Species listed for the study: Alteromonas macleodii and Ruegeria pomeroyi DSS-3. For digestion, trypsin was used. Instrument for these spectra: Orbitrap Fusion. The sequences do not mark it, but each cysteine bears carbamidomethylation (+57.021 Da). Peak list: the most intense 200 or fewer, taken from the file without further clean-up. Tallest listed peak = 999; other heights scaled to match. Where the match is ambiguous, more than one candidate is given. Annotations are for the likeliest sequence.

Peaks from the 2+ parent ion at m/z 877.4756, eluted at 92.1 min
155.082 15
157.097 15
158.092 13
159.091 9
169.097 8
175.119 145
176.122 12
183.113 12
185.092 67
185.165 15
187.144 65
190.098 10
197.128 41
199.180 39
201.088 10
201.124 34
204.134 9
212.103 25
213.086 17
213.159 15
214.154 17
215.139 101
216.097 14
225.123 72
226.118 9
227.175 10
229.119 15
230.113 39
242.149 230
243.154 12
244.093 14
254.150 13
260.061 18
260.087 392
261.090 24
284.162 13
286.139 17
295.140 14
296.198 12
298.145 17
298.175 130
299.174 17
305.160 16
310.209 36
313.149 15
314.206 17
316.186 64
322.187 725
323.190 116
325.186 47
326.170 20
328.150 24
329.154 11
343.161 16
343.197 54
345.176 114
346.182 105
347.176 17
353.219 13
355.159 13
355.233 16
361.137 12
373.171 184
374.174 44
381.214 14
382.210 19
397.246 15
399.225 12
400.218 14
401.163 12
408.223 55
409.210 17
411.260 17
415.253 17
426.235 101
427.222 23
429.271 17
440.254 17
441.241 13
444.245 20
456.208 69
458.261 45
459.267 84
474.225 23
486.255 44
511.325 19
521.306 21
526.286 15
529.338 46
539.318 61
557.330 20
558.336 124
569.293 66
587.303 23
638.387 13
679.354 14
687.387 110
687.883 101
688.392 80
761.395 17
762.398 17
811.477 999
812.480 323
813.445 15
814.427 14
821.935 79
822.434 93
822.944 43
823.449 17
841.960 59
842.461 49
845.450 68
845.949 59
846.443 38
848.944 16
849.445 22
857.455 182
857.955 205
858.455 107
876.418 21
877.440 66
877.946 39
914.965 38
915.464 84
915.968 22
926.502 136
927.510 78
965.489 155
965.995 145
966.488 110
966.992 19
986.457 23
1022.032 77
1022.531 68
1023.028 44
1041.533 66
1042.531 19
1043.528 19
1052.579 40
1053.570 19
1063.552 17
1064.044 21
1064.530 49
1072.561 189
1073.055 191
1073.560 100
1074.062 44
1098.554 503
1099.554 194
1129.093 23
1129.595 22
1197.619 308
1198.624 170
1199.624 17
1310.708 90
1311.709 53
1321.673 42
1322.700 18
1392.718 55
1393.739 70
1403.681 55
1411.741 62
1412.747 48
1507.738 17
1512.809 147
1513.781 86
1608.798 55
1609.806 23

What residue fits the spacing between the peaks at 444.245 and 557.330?
Observed 113.085, residue mass 113.084, matched to leucine or isoleucine (L/I).

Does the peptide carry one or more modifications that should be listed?
Nope.

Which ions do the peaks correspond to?
811.477 (y(8)) | 1098.554 (y(11)) | 812.480 (y(8) M+1) | 1197.619 (y(12)) | 242.149 (b(2)) | 1099.554 (y(11) M+1) | 1198.624 (y(12) M+1) | 1512.809 (y(15)) | 175.119 (y(1)) | 926.502 (y(9)) | 298.175 (int. TTL-H2O) | 558.336 (y(5)) | 215.139 (int. TL) | 426.235 (b(4)-H2O) | 1310.708 (y(13)) | 459.267 (y(4)) | 927.510 (y(9) M+1) | 225.123 (b(2)-NH3) | 1393.739 (y(14)-H2O) | 185.092 (int. DP-CO) | 1041.533 (y(10)) | 187.144 (int. TL-CO) | 316.186 (int. TTL) | 1411.741 (y(14)) | 539.318 (b(5)-H2O) | 343.197 (b(3)) | 1311.709 (y(13) M+1) | 1412.747 (y(14) M+1) | 325.186 (b(3)-H2O) | 529.338 (a(5)) | 197.128 (int. TL-H2O) | 230.113 (int. QT) | 212.103 (int. QT-H2O) | 427.222 (b(4)-NH3) | 444.245 (b(4)) | 326.170 (b(3)-NH3) | 557.330 (b(5)) | 1042.531 (y(10) M+1) | 1043.528 (y(10) M+2) | 415.253 (int. TTLV) | 214.154 (a(2)) | 213.086 (int. DP) | 1199.624 (y(12) M+2) | 314.206 (int. TLV) | 185.165 (int. LV-CO) | 155.082 (int. PG) | 213.159 (int. LV) | 157.097 (int. VG) | 638.387 (b(6)-H2O) | 353.219 (int. PGVV) | 158.092 (y(1)-NH3) | 254.150 (int. PGV) | 243.154 (b(2) M+1) | 296.198 (int. TLV-H2O) | 176.122 (y(1) M+1)

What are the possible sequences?
LQTTLVGDDPGVVLGNR
ID confidence: 99%
Probably mixed in: SGDLITITDAPGDKTNIRPAGVDFR, 3+, precursor 877.12. Ions: 260.087 (b(3)) | 322.187 (y(2)) | 373.171 (b(4)) | 486.255 (b(5)) | 587.303 (b(6)) | 761.395 (y(7))